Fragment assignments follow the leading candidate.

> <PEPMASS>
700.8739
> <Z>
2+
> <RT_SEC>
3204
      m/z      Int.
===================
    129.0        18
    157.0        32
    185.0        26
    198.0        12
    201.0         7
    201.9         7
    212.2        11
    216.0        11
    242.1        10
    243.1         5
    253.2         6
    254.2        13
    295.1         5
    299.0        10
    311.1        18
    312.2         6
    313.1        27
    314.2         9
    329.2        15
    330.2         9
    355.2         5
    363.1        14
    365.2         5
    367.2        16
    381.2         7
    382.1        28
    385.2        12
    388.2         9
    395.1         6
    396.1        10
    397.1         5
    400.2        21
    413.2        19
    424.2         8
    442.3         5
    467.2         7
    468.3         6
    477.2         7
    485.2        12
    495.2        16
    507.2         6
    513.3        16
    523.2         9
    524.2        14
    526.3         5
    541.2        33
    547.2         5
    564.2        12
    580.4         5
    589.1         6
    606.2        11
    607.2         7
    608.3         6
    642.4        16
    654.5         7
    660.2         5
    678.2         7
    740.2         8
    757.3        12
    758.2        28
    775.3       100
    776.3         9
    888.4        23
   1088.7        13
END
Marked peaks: 157.0: a(2); 185.0: b(2); 295.1: b(3)-H2O; 313.1: b(3); 363.1: y(3); 382.1: b(4)-H2O; 388.2: y(7)++; 400.2: b(4); 477.2: y(4); 485.2: a(5); 495.2: b(5)-H2O; 513.3: b(5); 547.2: y(5)-NH3; 564.2: y(5); 660.2: y(6)-H2O; 678.2: y(6); 757.3: y(7)-H2O; 758.2: y(7)-NH3; 775.3: y(7); 776.3: y(7) isotope; 888.4: y(8)
Peptide: ALQSLIPNSNKTD [almost certain]
Formula: C59H101N17O22 | Calculated mass: 1399.7307 Da | Precursor error: +1.8 ppm | Matched intensity: 49% | Bonds covered: 9 of 12 | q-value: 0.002 | Precursor neutral mass: 1399.733 Da | Peptide ends: one end was not made by the enzyme | Order taken from the database: A1-L2, K11-D13

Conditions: The sample analysed here came from Arabidopsis thaliana. The sample: material: inflorescence. Enzymatic digestion was performed using trypsin. Acquisition: HCD on Orbitrap Fusion. MS2 resolution: low (0.5 m/z tolerance).